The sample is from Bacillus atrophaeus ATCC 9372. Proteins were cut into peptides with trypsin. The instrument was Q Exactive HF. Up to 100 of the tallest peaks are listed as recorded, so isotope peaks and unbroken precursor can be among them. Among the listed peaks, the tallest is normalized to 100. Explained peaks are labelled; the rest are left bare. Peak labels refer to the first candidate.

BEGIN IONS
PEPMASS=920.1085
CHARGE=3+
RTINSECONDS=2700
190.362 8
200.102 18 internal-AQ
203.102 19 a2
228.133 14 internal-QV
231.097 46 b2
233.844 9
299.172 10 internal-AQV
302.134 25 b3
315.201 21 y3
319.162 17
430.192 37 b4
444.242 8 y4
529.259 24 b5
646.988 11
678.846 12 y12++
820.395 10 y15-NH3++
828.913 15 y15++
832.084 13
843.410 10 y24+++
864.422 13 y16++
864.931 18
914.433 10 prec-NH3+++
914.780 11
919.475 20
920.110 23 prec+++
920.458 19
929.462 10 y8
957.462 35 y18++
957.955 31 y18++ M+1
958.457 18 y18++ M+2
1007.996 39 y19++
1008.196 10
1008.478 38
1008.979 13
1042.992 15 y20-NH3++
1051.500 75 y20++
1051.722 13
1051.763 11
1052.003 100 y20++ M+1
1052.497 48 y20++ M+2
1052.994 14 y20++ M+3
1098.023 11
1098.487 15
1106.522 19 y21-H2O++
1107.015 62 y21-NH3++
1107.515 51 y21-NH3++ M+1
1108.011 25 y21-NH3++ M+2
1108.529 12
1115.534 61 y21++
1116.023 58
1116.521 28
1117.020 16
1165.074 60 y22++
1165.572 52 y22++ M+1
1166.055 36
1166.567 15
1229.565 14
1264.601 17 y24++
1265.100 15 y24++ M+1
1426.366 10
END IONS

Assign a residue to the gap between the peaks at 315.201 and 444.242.
gap=129.041; residue=glutamate (E); residue mass=129.043

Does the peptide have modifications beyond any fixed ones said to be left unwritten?
No modifications to list.

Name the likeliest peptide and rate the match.
* TEAQVQSTGEAGQDVAKEERAEEPAK: confident, 99%